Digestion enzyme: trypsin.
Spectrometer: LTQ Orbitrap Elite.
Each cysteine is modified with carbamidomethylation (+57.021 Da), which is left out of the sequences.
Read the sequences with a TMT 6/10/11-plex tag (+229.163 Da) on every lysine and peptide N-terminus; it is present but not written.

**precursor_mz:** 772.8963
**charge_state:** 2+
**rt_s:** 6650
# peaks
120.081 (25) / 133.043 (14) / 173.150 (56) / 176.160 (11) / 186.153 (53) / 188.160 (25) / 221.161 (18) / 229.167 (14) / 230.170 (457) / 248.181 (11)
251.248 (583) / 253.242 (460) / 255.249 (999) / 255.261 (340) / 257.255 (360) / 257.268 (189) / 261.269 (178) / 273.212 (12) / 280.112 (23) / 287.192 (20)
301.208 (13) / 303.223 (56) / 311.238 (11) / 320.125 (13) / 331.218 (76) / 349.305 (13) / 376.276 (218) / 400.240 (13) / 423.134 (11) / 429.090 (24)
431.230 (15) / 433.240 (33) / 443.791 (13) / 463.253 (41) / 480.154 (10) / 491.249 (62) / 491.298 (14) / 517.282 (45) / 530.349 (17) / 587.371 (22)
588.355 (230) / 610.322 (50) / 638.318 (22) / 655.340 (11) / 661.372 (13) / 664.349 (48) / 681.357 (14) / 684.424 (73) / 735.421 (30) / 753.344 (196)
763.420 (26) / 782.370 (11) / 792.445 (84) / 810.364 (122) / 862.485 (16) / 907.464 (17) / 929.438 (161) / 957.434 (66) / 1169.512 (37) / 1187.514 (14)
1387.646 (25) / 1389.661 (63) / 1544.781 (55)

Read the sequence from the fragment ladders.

Taking the precursor at m/z 772.8963 with its charge of 2+, we get a neutral mass of 1543.778 Da.

y series, read from the C-terminus, starting from water plus a proton (19.018):
y1 376.276: +357.258 = K(+229.16)
y2 491.298: +115.022 = D
y3 588.355: +97.057 = P
y4 735.421: +147.066 = F
y5 792.445: +57.024 = G
y6 907.464: +115.019 = D
From the last y ion up to MH+: 637.32 = residues left unassigned

b series read N-terminus first; origin at a proton (1.007):
b1 331.218: +330.211 = T with the terminal +229.16
b2 491.249: +160.031 = C(+57.02)
b3 638.318: +147.069 = F
b4 753.344: +115.026 = D
b5 810.364: +57.020 = G
b6 957.434: +147.070 = F
b8 1169.512: +212.078 = a gap consistent with D + P
The last b ion falls 357.26 short of MH+ minus water, which corresponds to K(+229.16)

Assigned peptide TCFDGFPDK, theoretical mass 1543.775 Da.

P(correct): 99%
Annotation:
376.276,y1
491.298,y2
588.355,y3
735.421,y4
792.445,y5
907.464,y6
331.218,b1
491.249,b2
638.318,b3
753.344,b4
810.364,b5
957.434,b6
1169.512,b8
303.223,a1
463.253,a2
610.322,a3
782.370,a5
929.438,a6
1544.781,precursor
320.125,internal FDG
423.134,internal CFD
480.154,internal CFDG
120.081,immonium F
133.043,immonium C(cam)
230.170,cleaved tag